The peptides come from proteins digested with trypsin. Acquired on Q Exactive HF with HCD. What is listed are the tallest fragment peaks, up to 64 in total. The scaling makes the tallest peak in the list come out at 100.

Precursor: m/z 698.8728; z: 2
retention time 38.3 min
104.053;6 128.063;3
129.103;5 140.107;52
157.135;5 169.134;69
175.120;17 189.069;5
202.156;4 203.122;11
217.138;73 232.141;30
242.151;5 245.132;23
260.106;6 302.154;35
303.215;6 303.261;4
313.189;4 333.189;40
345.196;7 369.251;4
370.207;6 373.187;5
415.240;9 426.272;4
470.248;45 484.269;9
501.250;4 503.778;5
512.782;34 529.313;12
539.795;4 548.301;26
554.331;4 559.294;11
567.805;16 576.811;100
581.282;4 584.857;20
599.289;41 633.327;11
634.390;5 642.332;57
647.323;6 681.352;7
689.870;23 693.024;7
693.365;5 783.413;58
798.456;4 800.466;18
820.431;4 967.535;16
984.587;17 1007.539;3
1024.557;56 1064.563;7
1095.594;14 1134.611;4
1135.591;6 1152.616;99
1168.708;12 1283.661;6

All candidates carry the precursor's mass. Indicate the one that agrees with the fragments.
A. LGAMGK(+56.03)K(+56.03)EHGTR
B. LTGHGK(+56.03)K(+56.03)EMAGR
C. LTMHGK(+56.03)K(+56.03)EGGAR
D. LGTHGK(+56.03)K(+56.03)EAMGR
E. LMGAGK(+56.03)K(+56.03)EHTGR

Choose E, LMGAGK(+56.03)K(+56.03)EHTGR.

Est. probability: 90%
Labelled peaks: imm M at 104.053, y1 at 175.120, internal MG at 189.069, a2 at 217.138, y2 at 232.141, internal GK(+56.03) at 242.151, b2 at 245.132, internal MGA at 260.106, b3 at 302.154, internal AGK(+56.03) at 313.189, y3 at 333.189, internal K(+56.03)K(+56.03) at 369.251, internal GAGK(+56.03) at 370.207, internal GK(+56.03)K(+56.03) at 426.272, y4 at 470.248, y7^2 at 484.269, y8-H2O^2 at 503.778, y8^2 at 512.782, y9^2 at 548.301, y10-H2O^2 at 567.805, y10^2 at 576.811, y5-H2O at 581.282, y5 at 599.289, y11-H2O^2 at 633.327, y11^2 at 642.332, p-H2O^2 at 689.870, y6 at 783.413, b7 at 798.456, y7 at 967.535, y8-NH3 at 1007.539, y8 at 1024.557, b9 at 1064.563, y9 at 1095.594, y10-H2O at 1134.611, y10-NH3 at 1135.591, y10 at 1152.616, y11 at 1283.661